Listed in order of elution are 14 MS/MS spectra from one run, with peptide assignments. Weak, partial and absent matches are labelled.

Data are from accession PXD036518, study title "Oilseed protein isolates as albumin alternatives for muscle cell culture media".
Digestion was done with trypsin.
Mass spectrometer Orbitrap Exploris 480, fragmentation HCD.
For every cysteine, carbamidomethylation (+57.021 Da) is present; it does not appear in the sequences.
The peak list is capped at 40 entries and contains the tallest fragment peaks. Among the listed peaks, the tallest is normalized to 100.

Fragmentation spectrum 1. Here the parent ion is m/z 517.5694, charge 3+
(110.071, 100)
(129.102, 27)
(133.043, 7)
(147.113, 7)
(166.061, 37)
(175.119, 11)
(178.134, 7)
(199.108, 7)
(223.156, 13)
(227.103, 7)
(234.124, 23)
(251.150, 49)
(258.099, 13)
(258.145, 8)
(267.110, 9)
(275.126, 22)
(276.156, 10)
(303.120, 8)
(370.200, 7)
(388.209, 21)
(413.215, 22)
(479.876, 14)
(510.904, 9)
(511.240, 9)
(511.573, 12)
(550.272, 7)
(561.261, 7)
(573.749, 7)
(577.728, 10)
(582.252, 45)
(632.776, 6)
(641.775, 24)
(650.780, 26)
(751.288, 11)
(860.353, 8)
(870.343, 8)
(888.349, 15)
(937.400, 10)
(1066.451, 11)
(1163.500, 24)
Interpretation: IHHPEEEEHHEK, 99%
Calculated mass: 1549.6910 Da | Matched intensity: 73% | Cleavages seen: 9 of 11 | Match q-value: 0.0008 | Precursor neutral mass: 1549.686 Da | Residues the ladder does not order: none
Fragment annotation:
110.071  H immonium
129.102  y1-H2O
147.113  y1
199.108  int. PE-CO
223.156  a2
227.103  int. PE
251.150  b2
258.145  y2-H2O
267.110  int. EH
275.126  int. HH
276.156  y2
370.200  b3-H2O
388.209  b3
413.215  y3
479.876  y11+++
511.573  parent-H2O+++
550.272  y4
582.252  y9++
641.775  y10-H2O++
650.780  y10++
751.288  int. PEEEEH
937.400  y7
1066.451  y8
1163.500  y9

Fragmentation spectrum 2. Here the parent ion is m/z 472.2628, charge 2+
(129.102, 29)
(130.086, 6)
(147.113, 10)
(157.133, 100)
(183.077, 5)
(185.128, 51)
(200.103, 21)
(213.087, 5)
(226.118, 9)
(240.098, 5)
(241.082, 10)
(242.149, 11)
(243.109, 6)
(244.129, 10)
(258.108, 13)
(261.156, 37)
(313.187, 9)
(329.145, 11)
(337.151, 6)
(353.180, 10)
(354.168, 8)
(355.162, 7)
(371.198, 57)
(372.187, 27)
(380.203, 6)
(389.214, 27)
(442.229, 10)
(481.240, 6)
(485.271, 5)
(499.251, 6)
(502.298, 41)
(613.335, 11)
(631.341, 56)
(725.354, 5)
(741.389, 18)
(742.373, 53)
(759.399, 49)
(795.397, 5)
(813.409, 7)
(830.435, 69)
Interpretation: LAQELQNK, 99%
Calculated mass: 942.5134 Da | Matched intensity: 91% | Cleavages seen: 7 of 7 | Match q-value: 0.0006 | Source protein: 11S globulin (BnaA08g13680D, A0A078FMU9) | Location: 254-261 | Organism: Brassica napus | Precursor neutral mass: 942.511 Da | Residues the ladder does not order: none
Fragment annotation:
129.102  y1-H2O
130.086  y1-NH3
147.113  y1
157.133  a2
185.128  b2
200.103  int. AQ
240.098  int. QE-H2O
242.149  int. LQ
243.109  int. QN
244.129  y2-NH3
258.108  int. QE
261.156  y2
313.187  b3
329.145  int. AQE
371.198  y6-H2O++
372.187  y3-NH3
380.203  y6++
389.214  y3
442.229  b4
485.271  y4-NH3
499.251  int. QELQ
502.298  y4
613.335  y5-H2O
631.341  y5
741.389  y6-H2O
742.373  y6-NH3
759.399  y6
813.409  y7-NH3
830.435  y7

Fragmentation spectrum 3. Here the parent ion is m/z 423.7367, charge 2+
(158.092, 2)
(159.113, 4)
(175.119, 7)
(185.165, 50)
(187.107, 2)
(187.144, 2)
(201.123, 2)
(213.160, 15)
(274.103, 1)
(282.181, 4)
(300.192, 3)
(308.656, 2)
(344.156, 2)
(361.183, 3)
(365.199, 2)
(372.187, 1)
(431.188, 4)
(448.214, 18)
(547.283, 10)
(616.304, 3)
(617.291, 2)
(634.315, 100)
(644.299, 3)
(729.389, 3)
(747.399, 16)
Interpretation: VLSVSGER, 99%
Calculated mass: 845.4607 Da | Matched intensity: 98% | Cleavages seen: 6 of 7 | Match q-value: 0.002 | Precursor neutral mass: 845.459 Da | Residues the ladder does not order: G6-E7
Fragment annotation:
158.092  y1-NH3
159.113  int. SV-CO
175.119  y1
185.165  a2
187.107  int. SV
201.123  int. LS
213.160  b2
274.103  int. SGE
282.181  b3-H2O
300.192  b3
308.656  y6-H2O++
344.156  y3-NH3
361.183  y3
365.199  y7-H2O++
431.188  y4-NH3
448.214  y4
547.283  y5
616.304  y6-H2O
617.291  y6-NH3
634.315  y6
729.389  y7-H2O
747.399  y7

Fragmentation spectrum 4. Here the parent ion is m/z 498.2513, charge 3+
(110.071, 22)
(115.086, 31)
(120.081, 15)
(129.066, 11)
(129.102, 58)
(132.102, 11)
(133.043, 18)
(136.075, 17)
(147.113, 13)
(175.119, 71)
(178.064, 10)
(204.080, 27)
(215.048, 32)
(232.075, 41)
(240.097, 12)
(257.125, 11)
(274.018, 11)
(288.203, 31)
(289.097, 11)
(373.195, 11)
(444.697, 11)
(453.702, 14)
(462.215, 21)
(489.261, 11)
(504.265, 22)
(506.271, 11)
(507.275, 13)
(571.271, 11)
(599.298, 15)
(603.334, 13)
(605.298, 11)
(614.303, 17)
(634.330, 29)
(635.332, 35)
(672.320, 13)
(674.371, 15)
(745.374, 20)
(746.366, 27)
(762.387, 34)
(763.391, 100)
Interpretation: KEETTTEAVKDEL, 90%
Calculated mass: 1491.7304 Da | Matched intensity: 9% | Cleavages seen: 4 of 12 | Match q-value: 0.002 | Precursor neutral mass: 1491.732 Da | Residues the ladder does not order: K1-E7, K10-E12
Fragment annotation:
132.102  y1
504.265  y4
571.271  b5-H2O
603.334  y5
672.320  b6-H2O
674.371  y6

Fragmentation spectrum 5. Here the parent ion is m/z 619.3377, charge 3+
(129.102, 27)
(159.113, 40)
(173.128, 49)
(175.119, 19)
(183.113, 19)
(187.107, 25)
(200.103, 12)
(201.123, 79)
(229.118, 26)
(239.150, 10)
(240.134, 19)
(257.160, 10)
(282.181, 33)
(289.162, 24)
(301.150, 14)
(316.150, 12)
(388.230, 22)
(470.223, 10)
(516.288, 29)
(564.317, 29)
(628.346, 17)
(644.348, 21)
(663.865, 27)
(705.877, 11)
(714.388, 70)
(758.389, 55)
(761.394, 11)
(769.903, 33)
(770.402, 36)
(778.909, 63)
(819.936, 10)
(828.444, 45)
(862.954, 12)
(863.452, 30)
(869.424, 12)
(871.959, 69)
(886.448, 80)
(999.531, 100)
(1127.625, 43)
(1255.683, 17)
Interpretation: ISVETAQKLQNQQVNR, 99%
Calculated mass: 1854.9912 Da | Matched intensity: 94% | Cleavages seen: 15 of 15 | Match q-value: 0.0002 | Precursor neutral mass: 1854.991 Da | Residues the ladder does not order: none
Fragment annotation:
159.113  int. SV-CO
173.128  a2
175.119  y1
183.113  b2-H2O
187.107  int. SV
200.103  int. AQ
201.123  b2
229.118  int. VE
257.160  int. QK
282.181  b3-H2O
289.162  y2
301.150  int. TAQ
316.150  int. SVE
388.230  y3
516.288  y4
564.317  y9++
628.346  y10++
644.348  y5
663.865  y11++
705.877  y12-NH3++
714.388  y12++
758.389  y6
769.903  y13-H2O++
770.402  y13-NH3++
778.909  y13++
819.936  y14-NH3++
828.444  y14++
862.954  y15-H2O++
863.452  y15-NH3++
869.424  y7-NH3
871.959  y15++
886.448  y7
999.531  y8
1127.625  y9
1255.683  y10

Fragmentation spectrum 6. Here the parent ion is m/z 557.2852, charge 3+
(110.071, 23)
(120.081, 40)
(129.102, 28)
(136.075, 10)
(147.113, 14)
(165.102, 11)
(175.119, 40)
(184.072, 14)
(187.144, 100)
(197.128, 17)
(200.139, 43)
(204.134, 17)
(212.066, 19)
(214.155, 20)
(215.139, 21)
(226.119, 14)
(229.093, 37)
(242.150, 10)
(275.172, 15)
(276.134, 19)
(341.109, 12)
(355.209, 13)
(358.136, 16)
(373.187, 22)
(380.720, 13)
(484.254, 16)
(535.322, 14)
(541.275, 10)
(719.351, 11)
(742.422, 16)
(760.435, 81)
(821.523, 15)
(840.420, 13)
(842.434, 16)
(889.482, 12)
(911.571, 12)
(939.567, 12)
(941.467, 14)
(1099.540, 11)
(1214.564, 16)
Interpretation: TLQIDGTTDQIEHAK, 99%
Calculated mass: 1668.8319 Da | Matched intensity: 40% | Cleavages seen: 8 of 14 | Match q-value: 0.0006 | Precursor neutral mass: 1668.834 Da | Residues the ladder does not order: T1-L2, Q3-I4, G6-T7, D9-I11, H13-A14
Fragment annotation:
110.071  H immonium
129.102  y1-H2O
147.113  y1
187.144  a2
197.128  b2-H2O
200.139  y2-H2O
215.139  b2
355.209  y3
484.254  y4
719.351  y13-H2O++
840.420  y7
941.467  y8
1099.540  y10
1214.564  y11

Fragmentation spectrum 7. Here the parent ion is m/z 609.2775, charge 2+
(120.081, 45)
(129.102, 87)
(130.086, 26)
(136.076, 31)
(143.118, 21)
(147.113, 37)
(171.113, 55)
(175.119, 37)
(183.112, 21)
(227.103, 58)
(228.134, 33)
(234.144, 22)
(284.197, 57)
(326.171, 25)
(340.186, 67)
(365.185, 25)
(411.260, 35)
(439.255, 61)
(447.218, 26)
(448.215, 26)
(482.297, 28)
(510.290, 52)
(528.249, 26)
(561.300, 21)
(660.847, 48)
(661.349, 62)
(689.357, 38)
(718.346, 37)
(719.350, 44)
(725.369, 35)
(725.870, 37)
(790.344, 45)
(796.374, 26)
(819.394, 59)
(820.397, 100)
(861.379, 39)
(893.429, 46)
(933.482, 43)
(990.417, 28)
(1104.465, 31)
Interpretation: INEAFDYMSK, 99%
Calculated mass: 1216.5434 Da | Matched intensity: 29% | Cleavages seen: 8 of 9 | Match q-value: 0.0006 | Precursor neutral mass: 1216.540 Da | Residues the ladder does not order: F5-D6
Fragment annotation:
120.081  F immonium
129.102  y1-H2O
130.086  y1-NH3
136.076  Y immonium
147.113  y1
228.134  b2
234.144  y2
365.185  y3
528.249  y4
790.344  y6
861.379  y7
990.417  y8
1104.465  y9

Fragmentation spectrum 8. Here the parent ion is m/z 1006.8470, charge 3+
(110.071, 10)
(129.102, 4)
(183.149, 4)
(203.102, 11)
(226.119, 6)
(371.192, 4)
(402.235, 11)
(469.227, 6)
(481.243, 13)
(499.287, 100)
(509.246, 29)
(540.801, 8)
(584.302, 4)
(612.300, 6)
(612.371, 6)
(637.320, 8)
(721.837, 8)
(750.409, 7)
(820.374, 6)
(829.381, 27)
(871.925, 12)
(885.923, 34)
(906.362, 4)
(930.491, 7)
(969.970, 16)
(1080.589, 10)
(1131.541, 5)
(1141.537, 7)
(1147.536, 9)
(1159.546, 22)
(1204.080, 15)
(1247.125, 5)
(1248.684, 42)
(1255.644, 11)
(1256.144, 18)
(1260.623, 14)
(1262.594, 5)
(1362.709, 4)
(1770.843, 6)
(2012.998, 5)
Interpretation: GGVTGHPESLSHPGETNLPAPEEIIPPGTK, 90%
Calculated mass: 3017.5094 Da | Matched intensity: 84% | Cleavages seen: 10 of 29 | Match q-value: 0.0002 | Precursor neutral mass: 3017.519 Da | Residues the ladder does not order: G1-H6, P7-H12, P13-E15, T16-N17, P19-A20, P21-E23, P27-K30
Fragment annotation:
110.071  H immonium
129.102  y1-H2O
402.235  y4
469.227  int. PEEI
499.287  y5
509.246  b6
540.801  y10++
612.300  int. PGETNL
612.371  y6
637.320  int. PAPEEI
721.837  b15++
820.374  b17-H2O++
829.381  b17++
885.923  b18++
930.491  y18++
969.970  b20++
1080.589  y10
1141.537  b12-H2O
1147.536  b23++
1159.546  b12
1204.080  b24++
1247.125  y24-NH3++
1248.684  y12
1255.644  y24++
1256.144  y24++ 13C
1260.623  b25++
1770.843  b18

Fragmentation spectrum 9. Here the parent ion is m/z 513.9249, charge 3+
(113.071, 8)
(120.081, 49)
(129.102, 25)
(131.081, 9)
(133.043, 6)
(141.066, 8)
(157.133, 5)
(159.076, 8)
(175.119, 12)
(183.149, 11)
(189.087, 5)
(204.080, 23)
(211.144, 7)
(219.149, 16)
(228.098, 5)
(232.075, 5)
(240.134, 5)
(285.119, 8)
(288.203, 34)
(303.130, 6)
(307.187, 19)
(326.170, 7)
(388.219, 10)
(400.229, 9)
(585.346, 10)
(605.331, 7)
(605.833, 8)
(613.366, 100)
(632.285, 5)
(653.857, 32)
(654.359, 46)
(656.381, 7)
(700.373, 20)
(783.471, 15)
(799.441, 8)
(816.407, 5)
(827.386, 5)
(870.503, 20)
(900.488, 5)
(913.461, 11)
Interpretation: VFFDMTVDGKPAGR, 90%
Calculated mass: 1538.7551 Da | Matched intensity: 21% | Cleavages seen: 6 of 13 | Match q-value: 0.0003 | Precursor neutral mass: 1538.753 Da | Residues the ladder does not order: V1-M5, G9-K10, P11-G13
Fragment annotation:
120.081  F immonium
175.119  y1
219.149  a2
400.229  y4
585.346  y6
700.373  y7
799.441  y8
900.488  y9

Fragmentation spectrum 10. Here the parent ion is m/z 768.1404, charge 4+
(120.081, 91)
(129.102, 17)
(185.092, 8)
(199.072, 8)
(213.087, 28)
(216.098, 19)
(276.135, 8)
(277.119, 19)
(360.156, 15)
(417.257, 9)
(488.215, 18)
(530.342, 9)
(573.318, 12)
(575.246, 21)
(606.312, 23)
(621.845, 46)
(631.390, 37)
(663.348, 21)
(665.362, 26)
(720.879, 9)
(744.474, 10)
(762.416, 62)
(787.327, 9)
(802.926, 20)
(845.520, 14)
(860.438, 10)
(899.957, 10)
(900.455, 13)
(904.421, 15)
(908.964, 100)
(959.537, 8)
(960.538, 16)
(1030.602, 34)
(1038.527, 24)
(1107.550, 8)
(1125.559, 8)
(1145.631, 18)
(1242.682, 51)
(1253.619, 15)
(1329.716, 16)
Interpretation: KATTFNVFESQPDFQSPNGQTITINRK isolated at M+1, 50%; alternatively KATTFNVFESEPDFQSPNGQTITINRK, 40%
Precursor neutral mass: 3068.532 Da (M+1 peak)
Fragment annotation for the leading candidate:
120.081  F immonium
129.102  y1-H2O
360.156  int. PDF
417.257  y3
488.215  int. QPDF
530.342  y4
575.246  int. PDFQS
631.390  y5
663.348  b6
744.474  y6
762.416  b7
845.520  y7
899.957  y16-NH3++
900.455  y16-NH3++ 13C
1030.602  y9
1038.527  b9
1107.550  b10-H2O
1125.559  b10
1253.619  b11

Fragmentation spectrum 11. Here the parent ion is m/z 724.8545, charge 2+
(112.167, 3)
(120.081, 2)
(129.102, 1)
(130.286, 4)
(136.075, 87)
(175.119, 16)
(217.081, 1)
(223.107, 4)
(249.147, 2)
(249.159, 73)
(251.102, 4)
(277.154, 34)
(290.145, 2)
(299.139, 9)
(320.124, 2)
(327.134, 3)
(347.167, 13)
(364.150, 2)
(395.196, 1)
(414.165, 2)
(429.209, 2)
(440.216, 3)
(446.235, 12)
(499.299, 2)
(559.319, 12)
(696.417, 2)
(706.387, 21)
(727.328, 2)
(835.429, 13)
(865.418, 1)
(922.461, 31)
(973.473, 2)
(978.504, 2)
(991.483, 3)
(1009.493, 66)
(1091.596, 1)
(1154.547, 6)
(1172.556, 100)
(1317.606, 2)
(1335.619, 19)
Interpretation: IYYSSEFLVGDR, 99%
Calculated mass: 1447.6983 Da | Matched intensity: 96% | Cleavages seen: 11 of 11 | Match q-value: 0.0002 | Precursor neutral mass: 1447.694 Da | Residues the ladder does not order: none
Fragment annotation:
120.081  F immonium
136.075  Y immonium
175.119  y1
217.081  int. SE
223.107  int. YS-CO
249.159  a2
251.102  int. YS
277.154  b2
290.145  y2
299.139  int. YY-CO
327.134  int. YY
347.167  y3
364.150  int. SEF
414.165  int. YYS
429.209  y4-NH3
440.216  b3
446.235  y4
559.319  y5
706.387  y6
835.429  y7
922.461  y8
991.483  y9-H2O
1009.493  y9
1154.547  y10-H2O
1172.556  y10
1317.606  y11-H2O
1335.619  y11

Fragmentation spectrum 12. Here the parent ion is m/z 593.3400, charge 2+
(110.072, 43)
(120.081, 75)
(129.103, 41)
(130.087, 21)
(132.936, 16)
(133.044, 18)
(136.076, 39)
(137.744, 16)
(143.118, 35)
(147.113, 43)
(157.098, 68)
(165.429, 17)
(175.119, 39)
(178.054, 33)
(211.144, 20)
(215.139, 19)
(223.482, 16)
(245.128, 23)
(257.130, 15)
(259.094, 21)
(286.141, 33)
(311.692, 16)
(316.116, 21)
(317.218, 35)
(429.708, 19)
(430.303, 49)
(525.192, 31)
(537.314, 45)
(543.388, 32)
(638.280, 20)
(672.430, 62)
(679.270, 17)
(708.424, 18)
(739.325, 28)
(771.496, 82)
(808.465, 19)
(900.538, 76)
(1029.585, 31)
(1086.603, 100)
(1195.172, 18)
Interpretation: VGEEVEILGLK, 99%
Calculated mass: 1184.6653 Da | Matched intensity: 52% | Cleavages seen: 9 of 10 | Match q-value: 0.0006 | Precursor neutral mass: 1184.665 Da | Residues the ladder does not order: G9-L10
Fragment annotation:
129.103  a2
130.087  y1-NH3
147.113  y1
157.098  b2
259.094  int. EE
286.141  b3
316.116  int. GEE
317.218  y3
430.303  y4
543.388  y5
672.430  y6
771.496  y7
900.538  y8
1029.585  y9
1086.603  y10

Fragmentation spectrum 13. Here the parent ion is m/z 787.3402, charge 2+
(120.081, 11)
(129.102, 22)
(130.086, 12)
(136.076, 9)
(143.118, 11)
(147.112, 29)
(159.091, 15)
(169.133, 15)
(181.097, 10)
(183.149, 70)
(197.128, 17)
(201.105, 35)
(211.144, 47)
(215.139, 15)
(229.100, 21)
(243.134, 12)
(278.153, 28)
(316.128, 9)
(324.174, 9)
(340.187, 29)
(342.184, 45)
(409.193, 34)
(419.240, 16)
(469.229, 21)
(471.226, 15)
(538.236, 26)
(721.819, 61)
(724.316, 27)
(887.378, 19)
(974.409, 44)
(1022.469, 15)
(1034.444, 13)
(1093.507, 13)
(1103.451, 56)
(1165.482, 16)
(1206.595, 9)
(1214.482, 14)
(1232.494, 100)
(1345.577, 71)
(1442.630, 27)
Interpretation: MPLEESYWEMMK, 99%
Calculated mass: 1572.6663 Da | Matched intensity: 88% | Cleavages seen: 11 of 11 | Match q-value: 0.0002 | Precursor neutral mass: 1572.666 Da | Residues the ladder does not order: none
Fragment annotation:
129.102  y1-H2O
130.086  y1-NH3
136.076  Y immonium
147.112  y1
159.091  W immonium
183.149  int. PL-CO
201.105  a2
211.144  int. PL
215.139  int. LE-CO
229.100  b2
243.134  int. LE
278.153  y2
316.128  int. WE
324.174  b3-H2O
340.187  int. PLE
342.184  b3
409.193  y3
469.229  int. PLEE
471.226  b4
538.236  y4
721.819  y11++
724.316  y5
887.378  y6
974.409  y7
1103.451  y8
1165.482  b9
1214.482  y9-H2O
1232.494  y9
1345.577  y10
1442.630  y11

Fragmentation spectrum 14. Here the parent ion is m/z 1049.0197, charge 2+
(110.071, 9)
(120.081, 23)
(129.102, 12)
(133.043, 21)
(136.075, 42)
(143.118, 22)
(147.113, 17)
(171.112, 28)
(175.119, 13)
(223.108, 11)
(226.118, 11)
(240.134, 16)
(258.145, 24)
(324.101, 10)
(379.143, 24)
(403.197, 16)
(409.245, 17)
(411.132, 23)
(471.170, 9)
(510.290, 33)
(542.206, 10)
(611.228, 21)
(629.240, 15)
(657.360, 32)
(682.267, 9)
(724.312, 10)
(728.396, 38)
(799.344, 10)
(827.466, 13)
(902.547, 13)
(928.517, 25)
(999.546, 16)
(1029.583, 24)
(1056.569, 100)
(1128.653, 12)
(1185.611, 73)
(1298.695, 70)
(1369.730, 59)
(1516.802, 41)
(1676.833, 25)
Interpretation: AVSYCFALEGATVAFTYVK, 99%
Calculated mass: 2096.0289 Da | Matched intensity: 85% | Cleavages seen: 16 of 18 | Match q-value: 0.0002 | Precursor neutral mass: 2096.025 Da | Residues the ladder does not order: A1-V2, Y17-V18
Fragment annotation:
120.081  F immonium
129.102  y1-H2O
133.043  C(cam) immonium
136.075  Y immonium
143.118  a2
147.113  y1
171.112  b2
240.134  b3-H2O
258.145  b3
324.101  int. YC
379.143  int. CFA
403.197  b4-H2O
409.245  y3
411.132  int. SYC
471.170  int. YCF
510.290  y4
542.206  int. YCFA
657.360  y5
728.396  y6
799.344  b7
827.466  y7
928.517  y8
999.546  y9
1056.569  y10
1185.611  y11
1298.695  y12
1369.730  y13
1516.802  y14
1676.833  y15